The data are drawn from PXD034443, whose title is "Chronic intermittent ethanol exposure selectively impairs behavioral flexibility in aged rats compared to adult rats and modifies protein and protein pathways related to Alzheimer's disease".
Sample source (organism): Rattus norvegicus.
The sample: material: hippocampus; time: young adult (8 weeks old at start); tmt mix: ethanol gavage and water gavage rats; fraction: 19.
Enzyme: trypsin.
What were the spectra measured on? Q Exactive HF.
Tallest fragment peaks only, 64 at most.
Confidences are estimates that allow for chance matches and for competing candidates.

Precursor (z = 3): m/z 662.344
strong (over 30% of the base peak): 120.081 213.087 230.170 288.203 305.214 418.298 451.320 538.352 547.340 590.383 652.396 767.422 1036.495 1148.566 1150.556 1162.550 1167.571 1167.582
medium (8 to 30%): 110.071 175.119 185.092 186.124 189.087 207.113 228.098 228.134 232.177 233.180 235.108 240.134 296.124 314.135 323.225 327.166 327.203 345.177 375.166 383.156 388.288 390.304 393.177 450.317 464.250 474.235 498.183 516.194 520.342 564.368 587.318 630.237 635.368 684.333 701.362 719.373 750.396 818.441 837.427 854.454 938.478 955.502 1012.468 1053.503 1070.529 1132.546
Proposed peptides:
- FSGTVLNVPDTSDNSK[TMTpro]: almost certain
Mods: a TMTpro tag on K16; Molecular formula: C79[13C]7H138N20[15N]2O31; Cleavages seen: 11 of 15; Measured neutral mass: 1984.010 Da; Order not shown by the fragments: F1-S2, G3-T4, V5-N7
Marked peaks: 451.320 -> y1 +K[TMTpro], 538.352 -> y2 +S, 652.396 -> y3 +N, 767.422 -> y4 +D, 854.454 -> y5 +S, 955.502 -> y6 +T, 1070.529 -> y7 +D, 1167.582 -> y8 +P, 235.108 -> b2 +FS, 393.177 -> b4 +GT, 719.373 -> b7 +VLN, 818.441 -> b8 +V, 520.342 -> y2-H2O, 635.368 -> y3-NH3, 750.396 -> y4-NH3, 837.427 -> y5-NH3, 938.478 -> y6-NH3, 1053.503 -> y7-NH3, 1150.556 -> y8-NH3, 375.166 -> b4-H2O, 474.235 -> b5-H2O, 587.318 -> b6-H2O, 701.362 -> b7-H2O, 207.113 -> a2, 185.092 -> PD-CO internal, 189.087 -> TS internal, 213.087 -> PD internal, 228.134 -> LN internal, 296.124 -> PDT-H2O internal, 314.135 -> PDT internal, 327.203 -> VLN internal, 345.177 -> SGTV internal, 516.194 -> PDTSD internal, 630.237 -> PDTSDN internal, 120.081 -> immonium F, 305.214 -> whole tag